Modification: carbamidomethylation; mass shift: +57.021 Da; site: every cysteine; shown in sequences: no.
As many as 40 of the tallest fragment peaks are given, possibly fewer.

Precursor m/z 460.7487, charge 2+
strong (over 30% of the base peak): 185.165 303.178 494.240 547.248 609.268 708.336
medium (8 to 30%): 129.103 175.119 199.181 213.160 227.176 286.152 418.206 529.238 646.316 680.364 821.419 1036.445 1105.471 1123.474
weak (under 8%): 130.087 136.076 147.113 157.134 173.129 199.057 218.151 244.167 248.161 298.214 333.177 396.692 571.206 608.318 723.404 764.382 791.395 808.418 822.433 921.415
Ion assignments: 175.119 y1, 494.240 y4, 609.268 y5, 708.336 y6, 821.419 y7, 213.160 b2, 185.165 a2
Potential peptides:
1. VLVDSMTR: 0.99
PTMs: none
Calculated monoisotopic mass: 919.4797 Da
Mass error: +3.4 ppm
Intensity explained: 41%
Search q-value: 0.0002
Precursor neutral mass: 919.483 Da
Residues whose order the peaks leave open: S5-T7

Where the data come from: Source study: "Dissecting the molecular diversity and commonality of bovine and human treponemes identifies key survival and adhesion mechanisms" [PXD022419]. Sample details: organism: Treponema phagedenis; material: cell pellet. Protease: trypsin. The peptides were measured on Q Exactive.